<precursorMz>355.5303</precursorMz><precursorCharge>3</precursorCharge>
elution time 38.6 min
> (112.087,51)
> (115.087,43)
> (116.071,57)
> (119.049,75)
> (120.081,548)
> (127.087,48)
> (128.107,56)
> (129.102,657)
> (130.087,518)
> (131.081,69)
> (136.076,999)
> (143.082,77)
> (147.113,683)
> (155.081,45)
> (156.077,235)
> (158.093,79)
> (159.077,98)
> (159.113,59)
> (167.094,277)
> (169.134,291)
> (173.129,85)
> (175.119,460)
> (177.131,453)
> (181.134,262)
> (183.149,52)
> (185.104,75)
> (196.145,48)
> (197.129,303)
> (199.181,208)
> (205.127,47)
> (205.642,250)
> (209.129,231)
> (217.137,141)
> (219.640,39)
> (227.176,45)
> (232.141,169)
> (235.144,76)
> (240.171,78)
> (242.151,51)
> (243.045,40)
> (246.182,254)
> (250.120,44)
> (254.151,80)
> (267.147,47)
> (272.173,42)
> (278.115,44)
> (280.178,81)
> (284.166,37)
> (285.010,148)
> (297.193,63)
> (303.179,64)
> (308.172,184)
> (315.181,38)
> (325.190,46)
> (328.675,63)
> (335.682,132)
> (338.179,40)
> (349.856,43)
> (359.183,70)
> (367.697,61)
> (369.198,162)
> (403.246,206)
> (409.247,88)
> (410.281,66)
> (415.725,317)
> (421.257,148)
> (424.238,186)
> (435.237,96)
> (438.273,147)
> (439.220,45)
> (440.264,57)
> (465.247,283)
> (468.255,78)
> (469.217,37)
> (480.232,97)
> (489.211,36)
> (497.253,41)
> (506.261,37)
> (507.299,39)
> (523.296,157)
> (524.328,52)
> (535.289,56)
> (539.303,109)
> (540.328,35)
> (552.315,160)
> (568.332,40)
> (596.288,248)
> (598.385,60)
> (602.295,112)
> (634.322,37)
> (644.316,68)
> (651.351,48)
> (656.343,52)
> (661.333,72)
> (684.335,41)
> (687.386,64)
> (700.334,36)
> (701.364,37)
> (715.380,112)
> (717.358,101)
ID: H[Carbamidomethyl]LLFQHGR (60%); [Carbamidomethyl]-HLLFQHGR (5%)
The doubt is over which residue is modified.
Peak identities under the best match:
- 120.081: immonium F
- 175.119: y1
- 167.094: a1
- 403.246: b3-H2O
- 308.172: b2
- 232.141: y2
- 369.198: y3
- 421.257: b3
- 480.232: y4-NH3
- 280.178: a2
- 158.093: y1-NH3
- 185.104: y3^2
- 644.316: y5
- 112.087: immonium R-NH3
- 349.856: parent-NH3^3
- 497.253: y4
- 568.332: b4
- 540.328: a4

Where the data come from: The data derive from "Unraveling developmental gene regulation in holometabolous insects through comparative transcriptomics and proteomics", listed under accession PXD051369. The analysed material came from Bombyx mori. Recorded for this sample: material: whole animal; time: pupa, day 3 post-pupation; stage: pupa. The protease here was trypsin. The fragmentation method was HCD, and the measurements were made on Orbitrap Exploris 480.